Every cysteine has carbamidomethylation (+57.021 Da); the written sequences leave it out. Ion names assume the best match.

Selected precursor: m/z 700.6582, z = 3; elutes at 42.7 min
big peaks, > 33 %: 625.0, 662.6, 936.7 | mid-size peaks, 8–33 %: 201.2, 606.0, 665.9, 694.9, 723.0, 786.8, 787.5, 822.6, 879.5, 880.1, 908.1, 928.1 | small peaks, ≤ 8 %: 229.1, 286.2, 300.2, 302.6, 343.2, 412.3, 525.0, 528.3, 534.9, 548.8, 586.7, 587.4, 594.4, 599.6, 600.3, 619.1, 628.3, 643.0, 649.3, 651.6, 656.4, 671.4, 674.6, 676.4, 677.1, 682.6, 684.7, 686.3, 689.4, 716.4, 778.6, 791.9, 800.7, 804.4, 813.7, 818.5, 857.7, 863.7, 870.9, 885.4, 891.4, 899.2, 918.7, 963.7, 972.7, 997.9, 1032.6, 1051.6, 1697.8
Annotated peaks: 302.6 = y4++ | 534.9 = y8++ | 723.0 = y11++ | 786.8 = y12++ | 822.6 = y13++ | 548.8 = y13+++ | 879.5 = y14++ | 586.7 = y14+++ | 908.1 = y15++ | 606.0 = y15+++ | 936.7 = y16++ | 625.0 = y16+++ | 662.6 = y17+++ | 229.1 = b2+ | 286.2 = b3+ | 343.2 = b4+ | 528.3 = b6+ | 656.4 = b7+ | 1032.6 = b10+ | 963.7 = b17++ | 587.4 = y4-NH3+ | 716.4 = y5-NH3+ | 201.2 = a2+ | 694.9 = prec-H2O+++
Putative peptide: DLGGNAKCSEYTAEICRR
Confidence: firm, 99%
PTMs: only the fixed ones | Elemental formula: C84H138N28O31S2 | Mass error: +0.2 ppm | Share of listed intensity explained: 71% | Bond coverage: 10 of 17 | Species: Pogona vitticeps | Precursor neutral mass: 2098.953 Da | Order not fixed by the main ion series: C8-E10, Y11-E14, I15-R17

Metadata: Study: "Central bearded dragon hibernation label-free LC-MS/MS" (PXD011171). Sample species: Pogona vitticeps. Proteolytic enzyme: trypsin. Acquisition instrument: Orbitrap Fusion Lumos. Fragment tolerance: 0.5 m/z.